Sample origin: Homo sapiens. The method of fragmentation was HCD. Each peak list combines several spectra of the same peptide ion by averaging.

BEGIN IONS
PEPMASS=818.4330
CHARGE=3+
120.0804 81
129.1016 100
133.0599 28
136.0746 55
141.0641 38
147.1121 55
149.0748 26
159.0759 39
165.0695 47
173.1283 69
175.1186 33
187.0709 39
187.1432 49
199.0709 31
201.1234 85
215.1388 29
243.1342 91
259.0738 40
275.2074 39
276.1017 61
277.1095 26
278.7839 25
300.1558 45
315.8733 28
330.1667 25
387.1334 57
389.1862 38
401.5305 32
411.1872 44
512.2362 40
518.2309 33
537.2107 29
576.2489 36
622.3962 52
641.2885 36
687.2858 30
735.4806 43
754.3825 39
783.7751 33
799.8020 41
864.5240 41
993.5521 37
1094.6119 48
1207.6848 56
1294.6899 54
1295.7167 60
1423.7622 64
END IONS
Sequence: TKADLEMQIESLTEELAYLKK
Conf.: 99%
Modifications: none
Formula: C108H181N25O37S
Theoretical neutral mass: 2452.2771 Da
Backbone bonds with an ion: 10 of 20
Source protein: Keratin, type I cytoskeletal 10 (KRT10, P13645)
Order taken from the database: T1-I9, A17-L19
Peak annotations: 129.1016 -> y1-H2O, 136.0746 -> Y immonium, 147.1121 -> y1, 275.2074 -> y2, 300.1558 -> internal-ADL, 330.1667 -> internal-IES, 622.3962 -> y5, 641.2885 -> b6-NH3, 735.4806 -> y6, 864.5240 -> y7, 993.5521 -> y8, 1094.6119 -> y9, 1207.6848 -> y10, 1294.6899 -> y11, 1423.7622 -> y12